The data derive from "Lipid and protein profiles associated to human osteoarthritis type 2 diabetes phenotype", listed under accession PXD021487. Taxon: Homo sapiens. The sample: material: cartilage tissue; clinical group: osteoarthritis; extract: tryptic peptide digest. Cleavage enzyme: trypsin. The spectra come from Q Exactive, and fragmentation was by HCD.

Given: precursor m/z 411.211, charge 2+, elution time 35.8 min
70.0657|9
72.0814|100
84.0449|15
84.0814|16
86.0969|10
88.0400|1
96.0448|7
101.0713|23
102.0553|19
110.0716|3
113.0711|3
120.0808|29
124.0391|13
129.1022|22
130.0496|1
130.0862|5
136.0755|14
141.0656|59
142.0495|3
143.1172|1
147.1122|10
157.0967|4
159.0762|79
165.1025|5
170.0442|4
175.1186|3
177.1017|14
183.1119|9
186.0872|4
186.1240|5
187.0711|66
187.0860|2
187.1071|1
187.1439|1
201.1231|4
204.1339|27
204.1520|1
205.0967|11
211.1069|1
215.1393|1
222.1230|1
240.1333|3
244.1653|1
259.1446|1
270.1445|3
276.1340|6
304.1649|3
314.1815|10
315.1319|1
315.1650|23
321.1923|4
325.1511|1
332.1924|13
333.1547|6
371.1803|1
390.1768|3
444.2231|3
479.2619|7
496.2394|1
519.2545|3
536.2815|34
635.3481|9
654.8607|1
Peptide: GEVGFQGK - 99%
Calculated monoisotopic mass: 820.4079 Da
Cleavages seen: 6 of 7
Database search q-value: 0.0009
Species: Homo sapiens
Precursor neutral mass: 820.407 Da
Residues whose order the peaks leave open: G1-E2
Peak assignments: 72.08 V immonium, 84.04 E-H2O immonium, 84.08 K-NH3 immonium, 101.07 Q immonium, 102.06 E immonium, 120.08 F immonium, 129.10 y1-H2O, 130.09 y1-NH3, 147.11 y1, 157.10 internal-VG, 159.08 a2, 177.10 internal-GF-CO, 186.09 internal-QG, 186.12 y2-H2O, 187.07 b2, 187.11 y2-NH3, 204.13 y2, 205.10 internal-GF, 240.13 y4²⁺, 276.13 internal-FQ, 304.16 internal-VGF, 314.18 y3-H2O, 315.17 y3-NH3, 325.15 b4-H2O, 332.19 y3, 333.15 internal-GFQ, 390.18 internal-GFQG, 479.26 y4, 519.25 y5-NH3, 536.28 y5, 635.35 y6